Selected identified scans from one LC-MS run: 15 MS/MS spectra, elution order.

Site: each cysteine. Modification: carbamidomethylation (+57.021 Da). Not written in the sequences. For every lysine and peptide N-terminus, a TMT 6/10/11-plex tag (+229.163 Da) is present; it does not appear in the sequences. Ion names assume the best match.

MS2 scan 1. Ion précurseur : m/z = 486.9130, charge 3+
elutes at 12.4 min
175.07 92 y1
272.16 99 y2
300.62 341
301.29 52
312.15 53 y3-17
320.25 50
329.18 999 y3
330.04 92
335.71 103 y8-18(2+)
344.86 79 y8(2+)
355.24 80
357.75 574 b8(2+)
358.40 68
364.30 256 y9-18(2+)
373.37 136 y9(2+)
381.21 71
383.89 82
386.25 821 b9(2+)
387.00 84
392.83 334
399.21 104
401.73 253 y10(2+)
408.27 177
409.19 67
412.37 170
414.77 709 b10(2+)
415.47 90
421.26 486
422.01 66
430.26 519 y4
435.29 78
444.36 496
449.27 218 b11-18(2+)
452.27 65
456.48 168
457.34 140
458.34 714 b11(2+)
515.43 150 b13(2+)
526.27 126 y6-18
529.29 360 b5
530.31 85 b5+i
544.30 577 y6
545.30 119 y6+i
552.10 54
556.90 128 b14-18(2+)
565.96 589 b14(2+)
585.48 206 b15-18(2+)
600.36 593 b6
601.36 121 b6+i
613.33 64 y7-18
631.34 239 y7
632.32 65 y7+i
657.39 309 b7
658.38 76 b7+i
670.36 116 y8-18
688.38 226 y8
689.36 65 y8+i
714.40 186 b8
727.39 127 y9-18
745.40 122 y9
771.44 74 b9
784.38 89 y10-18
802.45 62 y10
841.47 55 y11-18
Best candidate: GGGAGAGGGGSGGTGPR
Estimated probability: 99%
Mass error: -0.2 ppm; Matched intensity: 76%

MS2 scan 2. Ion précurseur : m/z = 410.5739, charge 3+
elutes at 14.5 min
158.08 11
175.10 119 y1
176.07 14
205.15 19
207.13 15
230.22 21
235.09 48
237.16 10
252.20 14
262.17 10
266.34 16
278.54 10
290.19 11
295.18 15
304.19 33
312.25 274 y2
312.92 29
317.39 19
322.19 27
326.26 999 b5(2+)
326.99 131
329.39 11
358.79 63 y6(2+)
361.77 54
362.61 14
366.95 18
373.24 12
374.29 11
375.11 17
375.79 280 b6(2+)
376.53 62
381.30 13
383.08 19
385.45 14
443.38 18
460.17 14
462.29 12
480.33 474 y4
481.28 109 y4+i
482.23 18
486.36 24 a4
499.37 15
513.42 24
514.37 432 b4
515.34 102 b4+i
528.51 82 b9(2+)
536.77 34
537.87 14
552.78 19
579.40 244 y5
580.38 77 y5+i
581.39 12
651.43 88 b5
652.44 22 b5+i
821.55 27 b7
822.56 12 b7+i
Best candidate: VGGAHVAPHR
Estimated probability: 99%
Mass error: +0.6 ppm; Matched intensity: 80%

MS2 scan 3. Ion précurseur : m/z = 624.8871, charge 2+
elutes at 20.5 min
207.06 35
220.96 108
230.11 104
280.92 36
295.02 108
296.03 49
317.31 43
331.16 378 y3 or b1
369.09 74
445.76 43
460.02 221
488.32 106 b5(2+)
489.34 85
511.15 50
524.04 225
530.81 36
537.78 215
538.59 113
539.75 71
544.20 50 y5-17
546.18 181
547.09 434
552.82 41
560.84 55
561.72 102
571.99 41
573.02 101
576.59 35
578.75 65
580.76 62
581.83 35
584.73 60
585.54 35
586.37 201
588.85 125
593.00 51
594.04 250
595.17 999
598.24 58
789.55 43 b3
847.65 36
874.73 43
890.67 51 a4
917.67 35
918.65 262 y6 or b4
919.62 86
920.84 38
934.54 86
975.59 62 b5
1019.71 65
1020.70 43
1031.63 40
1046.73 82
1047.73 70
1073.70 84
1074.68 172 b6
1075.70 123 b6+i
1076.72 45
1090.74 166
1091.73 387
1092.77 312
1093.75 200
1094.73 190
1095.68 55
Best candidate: TKTEGVR
Estimated probability: 98%
Mass error: -0.5 ppm; Matched intensity: 16%

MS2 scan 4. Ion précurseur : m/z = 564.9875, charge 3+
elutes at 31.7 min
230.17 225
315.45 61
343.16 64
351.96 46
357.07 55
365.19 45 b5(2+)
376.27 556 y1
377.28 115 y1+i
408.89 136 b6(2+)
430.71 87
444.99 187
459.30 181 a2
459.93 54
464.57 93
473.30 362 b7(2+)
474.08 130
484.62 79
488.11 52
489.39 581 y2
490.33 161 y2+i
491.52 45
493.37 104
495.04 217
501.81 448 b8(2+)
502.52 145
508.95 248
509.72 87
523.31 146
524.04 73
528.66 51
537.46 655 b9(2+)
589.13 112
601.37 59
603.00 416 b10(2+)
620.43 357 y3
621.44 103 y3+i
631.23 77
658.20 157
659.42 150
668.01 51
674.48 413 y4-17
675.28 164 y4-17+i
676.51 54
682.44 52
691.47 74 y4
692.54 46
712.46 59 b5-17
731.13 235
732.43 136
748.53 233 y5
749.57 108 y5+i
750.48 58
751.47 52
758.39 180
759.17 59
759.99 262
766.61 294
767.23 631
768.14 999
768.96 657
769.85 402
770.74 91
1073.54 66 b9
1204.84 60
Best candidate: TRGNASEGAMIK
Estimated probability: 99%
Mass error: +0.7 ppm; Matched intensity: 42%

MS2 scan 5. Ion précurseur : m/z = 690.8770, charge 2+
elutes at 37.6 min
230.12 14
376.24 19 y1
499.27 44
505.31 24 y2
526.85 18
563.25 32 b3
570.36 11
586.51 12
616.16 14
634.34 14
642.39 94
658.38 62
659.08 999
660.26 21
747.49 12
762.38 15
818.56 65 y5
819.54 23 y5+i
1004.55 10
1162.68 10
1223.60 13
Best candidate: M(ox)ADALEEK
Estimated probability: 90%
Mass error: +1.6 ppm; Matched intensity: 11%

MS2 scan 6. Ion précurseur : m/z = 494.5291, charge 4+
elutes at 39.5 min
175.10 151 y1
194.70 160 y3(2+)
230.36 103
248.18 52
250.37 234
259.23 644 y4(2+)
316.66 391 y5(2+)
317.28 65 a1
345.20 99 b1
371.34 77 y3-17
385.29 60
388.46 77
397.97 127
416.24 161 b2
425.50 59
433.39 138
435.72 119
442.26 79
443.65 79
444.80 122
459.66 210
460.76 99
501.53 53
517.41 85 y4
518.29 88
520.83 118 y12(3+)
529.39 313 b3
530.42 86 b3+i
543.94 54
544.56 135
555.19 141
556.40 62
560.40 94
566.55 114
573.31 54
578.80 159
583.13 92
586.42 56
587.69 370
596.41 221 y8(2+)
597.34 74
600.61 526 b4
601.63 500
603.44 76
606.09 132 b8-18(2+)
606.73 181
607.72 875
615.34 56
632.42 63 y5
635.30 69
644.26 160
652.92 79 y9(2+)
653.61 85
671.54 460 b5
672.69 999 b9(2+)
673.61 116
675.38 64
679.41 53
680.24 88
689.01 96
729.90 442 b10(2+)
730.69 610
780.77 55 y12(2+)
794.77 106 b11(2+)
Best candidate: DALAAISKDDEGRR
Estimated probability: 99%
Mass error: -1.4 ppm; Matched intensity: 47%

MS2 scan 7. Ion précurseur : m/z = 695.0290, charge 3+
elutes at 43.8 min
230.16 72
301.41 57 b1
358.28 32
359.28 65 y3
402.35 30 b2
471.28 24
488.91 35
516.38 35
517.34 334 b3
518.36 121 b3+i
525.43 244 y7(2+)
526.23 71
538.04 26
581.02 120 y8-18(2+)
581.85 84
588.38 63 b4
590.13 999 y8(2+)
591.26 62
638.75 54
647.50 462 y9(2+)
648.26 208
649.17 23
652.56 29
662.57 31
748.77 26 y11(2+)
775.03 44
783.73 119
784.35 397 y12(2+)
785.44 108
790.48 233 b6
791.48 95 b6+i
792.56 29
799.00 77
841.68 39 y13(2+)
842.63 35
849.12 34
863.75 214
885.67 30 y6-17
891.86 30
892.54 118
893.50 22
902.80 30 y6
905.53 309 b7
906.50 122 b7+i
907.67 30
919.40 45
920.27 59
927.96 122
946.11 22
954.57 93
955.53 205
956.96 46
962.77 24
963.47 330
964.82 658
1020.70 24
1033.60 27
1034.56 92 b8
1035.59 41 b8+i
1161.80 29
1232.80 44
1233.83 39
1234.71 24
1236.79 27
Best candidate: ATDASDDEFGKELAR
Estimated probability: 99%
Mass error: +0.8 ppm; Matched intensity: 53%

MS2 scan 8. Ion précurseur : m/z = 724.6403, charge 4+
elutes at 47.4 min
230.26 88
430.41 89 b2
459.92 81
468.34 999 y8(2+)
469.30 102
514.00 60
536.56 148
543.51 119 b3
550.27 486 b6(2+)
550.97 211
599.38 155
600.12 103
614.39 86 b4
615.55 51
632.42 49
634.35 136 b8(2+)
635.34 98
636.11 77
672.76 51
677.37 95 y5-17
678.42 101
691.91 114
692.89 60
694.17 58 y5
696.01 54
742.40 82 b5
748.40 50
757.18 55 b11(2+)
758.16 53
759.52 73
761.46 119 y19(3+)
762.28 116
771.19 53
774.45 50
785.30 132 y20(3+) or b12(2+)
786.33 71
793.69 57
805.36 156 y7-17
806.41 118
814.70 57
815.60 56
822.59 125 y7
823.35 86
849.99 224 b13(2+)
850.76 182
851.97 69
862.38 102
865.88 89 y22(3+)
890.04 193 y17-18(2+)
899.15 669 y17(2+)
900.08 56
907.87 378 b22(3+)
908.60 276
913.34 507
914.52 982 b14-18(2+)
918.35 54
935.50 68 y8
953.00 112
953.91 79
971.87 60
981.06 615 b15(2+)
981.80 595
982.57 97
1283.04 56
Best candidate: AELAQKPASTGGEFDIGAYRAER
Estimated probability: 99%
Mass error: +1.0 ppm; Matched intensity: 56%

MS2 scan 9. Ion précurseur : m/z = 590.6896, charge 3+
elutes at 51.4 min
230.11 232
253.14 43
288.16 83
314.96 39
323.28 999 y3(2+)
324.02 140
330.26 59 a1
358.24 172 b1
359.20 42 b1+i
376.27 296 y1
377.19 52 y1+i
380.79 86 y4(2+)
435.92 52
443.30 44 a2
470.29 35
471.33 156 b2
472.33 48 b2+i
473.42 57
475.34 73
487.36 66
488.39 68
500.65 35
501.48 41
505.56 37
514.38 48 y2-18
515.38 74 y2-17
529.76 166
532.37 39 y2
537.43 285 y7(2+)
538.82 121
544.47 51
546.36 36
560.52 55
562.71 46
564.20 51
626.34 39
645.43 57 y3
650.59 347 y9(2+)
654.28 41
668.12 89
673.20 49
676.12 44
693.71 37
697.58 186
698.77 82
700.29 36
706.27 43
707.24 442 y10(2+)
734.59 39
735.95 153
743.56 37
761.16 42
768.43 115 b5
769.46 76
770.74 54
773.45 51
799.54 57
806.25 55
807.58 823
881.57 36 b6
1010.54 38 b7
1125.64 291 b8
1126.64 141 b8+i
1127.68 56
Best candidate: QLPEAIEDLRK
Estimated probability: 99%
Mass error: +1.0 ppm; Matched intensity: 52%

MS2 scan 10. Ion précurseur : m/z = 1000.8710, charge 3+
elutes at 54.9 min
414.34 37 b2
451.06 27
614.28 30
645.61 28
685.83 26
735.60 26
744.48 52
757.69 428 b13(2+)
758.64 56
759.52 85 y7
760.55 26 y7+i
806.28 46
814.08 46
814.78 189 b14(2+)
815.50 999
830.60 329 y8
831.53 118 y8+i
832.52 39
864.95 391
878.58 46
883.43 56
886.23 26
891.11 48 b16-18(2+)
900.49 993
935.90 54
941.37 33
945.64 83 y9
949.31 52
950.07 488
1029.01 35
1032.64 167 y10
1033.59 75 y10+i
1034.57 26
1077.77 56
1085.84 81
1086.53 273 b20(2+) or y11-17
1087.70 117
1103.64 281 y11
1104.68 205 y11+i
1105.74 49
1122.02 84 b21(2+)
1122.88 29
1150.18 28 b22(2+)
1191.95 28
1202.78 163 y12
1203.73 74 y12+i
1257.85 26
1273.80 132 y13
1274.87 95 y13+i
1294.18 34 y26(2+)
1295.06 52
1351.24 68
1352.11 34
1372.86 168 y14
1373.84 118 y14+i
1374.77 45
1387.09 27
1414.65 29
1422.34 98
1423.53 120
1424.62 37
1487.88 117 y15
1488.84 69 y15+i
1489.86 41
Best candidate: ALCAVRPTGAATDDVAVASDAGTLTVLR
Estimated probability: 99%
Mass error: -0.0 ppm; Matched intensity: 43%

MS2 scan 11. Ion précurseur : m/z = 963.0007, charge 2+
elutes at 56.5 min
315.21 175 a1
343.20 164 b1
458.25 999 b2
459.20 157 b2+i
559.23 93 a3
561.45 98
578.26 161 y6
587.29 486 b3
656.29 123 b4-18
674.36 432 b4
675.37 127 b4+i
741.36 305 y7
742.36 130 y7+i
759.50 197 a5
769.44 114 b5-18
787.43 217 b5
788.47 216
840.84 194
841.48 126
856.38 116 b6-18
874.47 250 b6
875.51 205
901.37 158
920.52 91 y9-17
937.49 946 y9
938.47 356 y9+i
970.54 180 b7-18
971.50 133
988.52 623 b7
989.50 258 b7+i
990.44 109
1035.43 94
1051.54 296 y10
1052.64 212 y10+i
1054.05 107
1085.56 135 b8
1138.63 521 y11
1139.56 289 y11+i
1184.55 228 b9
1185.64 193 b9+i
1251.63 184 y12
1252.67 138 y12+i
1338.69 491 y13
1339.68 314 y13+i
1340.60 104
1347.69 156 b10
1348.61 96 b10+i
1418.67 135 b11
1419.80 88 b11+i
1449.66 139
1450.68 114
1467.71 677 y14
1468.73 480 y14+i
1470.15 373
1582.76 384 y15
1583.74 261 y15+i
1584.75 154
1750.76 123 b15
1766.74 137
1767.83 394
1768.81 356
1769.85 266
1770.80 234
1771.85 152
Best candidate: IDESLSNPVYAGAGFR
Estimated probability: 99%
Mass error: -1.3 ppm; Matched intensity: 76%

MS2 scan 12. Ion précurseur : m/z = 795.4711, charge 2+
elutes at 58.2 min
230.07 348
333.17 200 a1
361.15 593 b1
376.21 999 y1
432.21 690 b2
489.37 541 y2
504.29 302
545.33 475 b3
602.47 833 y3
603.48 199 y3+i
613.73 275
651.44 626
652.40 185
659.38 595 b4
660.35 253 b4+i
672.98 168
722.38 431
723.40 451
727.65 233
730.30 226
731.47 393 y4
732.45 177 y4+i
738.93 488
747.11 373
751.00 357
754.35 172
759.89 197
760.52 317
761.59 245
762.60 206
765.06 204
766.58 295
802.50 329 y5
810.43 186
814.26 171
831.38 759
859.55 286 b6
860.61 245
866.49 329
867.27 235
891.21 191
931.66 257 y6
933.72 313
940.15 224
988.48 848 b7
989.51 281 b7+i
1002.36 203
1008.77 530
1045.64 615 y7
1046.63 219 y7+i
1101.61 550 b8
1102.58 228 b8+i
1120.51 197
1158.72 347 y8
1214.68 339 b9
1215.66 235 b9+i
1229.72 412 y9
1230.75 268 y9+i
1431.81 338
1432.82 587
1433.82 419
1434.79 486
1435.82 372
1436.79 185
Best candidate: MALNEAELLK
Estimated probability: 99%
Mass error: +0.8 ppm; Matched intensity: 48%

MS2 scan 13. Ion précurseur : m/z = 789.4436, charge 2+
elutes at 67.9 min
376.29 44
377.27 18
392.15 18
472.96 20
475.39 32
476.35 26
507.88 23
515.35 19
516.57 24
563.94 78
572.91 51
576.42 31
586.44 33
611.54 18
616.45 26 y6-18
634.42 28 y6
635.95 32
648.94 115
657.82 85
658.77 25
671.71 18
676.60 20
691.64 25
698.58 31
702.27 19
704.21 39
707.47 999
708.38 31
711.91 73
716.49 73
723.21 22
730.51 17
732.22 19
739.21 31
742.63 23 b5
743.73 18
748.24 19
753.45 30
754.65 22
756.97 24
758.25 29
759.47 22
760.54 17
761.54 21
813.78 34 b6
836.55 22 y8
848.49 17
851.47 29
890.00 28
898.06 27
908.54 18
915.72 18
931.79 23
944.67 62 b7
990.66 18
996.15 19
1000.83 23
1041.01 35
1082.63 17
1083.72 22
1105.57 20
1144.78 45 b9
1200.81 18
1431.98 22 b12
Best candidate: ISQIAAMSLSTVQ
Estimated probability: 90%
Mass error: +1.8 ppm; Matched intensity: 9%

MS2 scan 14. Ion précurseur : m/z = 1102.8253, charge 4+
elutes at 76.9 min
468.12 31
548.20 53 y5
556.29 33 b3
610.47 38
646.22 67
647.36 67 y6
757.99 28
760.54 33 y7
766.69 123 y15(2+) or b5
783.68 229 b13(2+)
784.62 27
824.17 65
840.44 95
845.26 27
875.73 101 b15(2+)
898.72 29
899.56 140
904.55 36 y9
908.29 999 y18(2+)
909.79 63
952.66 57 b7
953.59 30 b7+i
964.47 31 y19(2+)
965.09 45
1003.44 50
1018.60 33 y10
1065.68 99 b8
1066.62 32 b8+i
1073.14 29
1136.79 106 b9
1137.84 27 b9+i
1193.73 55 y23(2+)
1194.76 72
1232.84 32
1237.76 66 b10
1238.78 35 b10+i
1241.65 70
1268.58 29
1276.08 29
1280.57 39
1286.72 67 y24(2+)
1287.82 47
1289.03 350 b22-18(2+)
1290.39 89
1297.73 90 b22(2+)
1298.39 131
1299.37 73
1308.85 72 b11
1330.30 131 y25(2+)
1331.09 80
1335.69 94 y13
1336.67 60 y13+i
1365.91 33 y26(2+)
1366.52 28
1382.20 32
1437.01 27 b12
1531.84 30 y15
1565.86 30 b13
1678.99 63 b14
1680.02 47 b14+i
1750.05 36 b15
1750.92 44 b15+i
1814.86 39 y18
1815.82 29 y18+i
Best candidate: VLNPISVLATAQEIASWNQDTLPADPVSTENGSIVSNTAR
Estimated probability: 99%
Mass error: -0.9 ppm; Matched intensity: 70%

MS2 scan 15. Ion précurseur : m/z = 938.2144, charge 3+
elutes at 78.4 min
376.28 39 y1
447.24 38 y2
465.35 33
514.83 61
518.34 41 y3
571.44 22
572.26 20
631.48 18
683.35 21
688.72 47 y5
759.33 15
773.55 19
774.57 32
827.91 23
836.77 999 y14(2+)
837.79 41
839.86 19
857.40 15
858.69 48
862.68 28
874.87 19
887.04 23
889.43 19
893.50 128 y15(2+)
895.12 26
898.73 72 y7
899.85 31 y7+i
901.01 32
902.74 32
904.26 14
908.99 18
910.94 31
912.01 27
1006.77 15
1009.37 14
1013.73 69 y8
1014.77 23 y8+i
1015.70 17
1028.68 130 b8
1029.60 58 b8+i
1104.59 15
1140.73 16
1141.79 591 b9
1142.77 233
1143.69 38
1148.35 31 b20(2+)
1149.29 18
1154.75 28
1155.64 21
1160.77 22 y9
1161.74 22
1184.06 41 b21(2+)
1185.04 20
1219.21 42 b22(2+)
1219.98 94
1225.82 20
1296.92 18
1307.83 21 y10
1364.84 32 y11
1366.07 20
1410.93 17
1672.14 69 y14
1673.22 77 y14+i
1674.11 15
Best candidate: ALDTELGVLPPLGFFDPLGLAAK
Estimated probability: 99%
Mass error: +0.8 ppm; Matched intensity: 67%

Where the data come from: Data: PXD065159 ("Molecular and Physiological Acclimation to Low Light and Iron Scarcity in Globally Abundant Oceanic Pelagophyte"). Species: Pelagomonas calceolata. Sample details: strain: CCMP1756; material: cells; medium: Aquil synthetic seawater; mixed conditions: iron replete, deplete and resupply at high and low light, day and night, plus pooled reference; fraction: 9. Digestion protease: trypsin. Mass spectrometer: LTQ Orbitrap Velos. Fragmentation method: CID. MS2 resolution: low (0.5 m/z tolerance).